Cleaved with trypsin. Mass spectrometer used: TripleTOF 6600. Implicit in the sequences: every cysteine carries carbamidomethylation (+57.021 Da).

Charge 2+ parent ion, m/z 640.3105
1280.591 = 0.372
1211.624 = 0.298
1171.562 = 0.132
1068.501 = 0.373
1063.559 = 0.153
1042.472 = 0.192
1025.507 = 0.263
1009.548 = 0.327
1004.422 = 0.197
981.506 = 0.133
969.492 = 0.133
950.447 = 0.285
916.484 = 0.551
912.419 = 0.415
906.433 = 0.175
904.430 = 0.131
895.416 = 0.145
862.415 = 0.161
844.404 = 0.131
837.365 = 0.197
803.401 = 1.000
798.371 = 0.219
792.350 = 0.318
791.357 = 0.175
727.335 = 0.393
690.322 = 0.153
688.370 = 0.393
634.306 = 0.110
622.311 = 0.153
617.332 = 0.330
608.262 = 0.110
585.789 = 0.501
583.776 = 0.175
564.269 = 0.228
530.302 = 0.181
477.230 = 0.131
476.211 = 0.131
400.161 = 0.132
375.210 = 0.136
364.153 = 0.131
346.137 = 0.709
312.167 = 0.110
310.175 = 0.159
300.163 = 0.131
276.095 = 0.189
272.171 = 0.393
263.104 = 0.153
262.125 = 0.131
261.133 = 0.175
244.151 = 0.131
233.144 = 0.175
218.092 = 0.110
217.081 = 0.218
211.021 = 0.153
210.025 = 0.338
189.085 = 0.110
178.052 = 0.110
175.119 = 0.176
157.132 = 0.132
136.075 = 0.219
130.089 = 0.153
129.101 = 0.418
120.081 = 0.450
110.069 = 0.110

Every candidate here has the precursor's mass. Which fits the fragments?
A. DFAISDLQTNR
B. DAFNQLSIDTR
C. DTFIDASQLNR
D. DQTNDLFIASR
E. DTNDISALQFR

Answer: C, DTFIDASQLNR.

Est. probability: 90%
Labelled peaks:
immonium F 120.081
y(1) 175.119
a(2) 189.085
b(2) 217.081
y(5)-H2O++ 300.163
b(3)-H2O 346.137
b(3) 364.153
b(4) 477.230
y(4) 530.302
y(5) 617.332
y(6) 688.370
y(7) 803.401
y(8) 916.484
y(9) 1063.559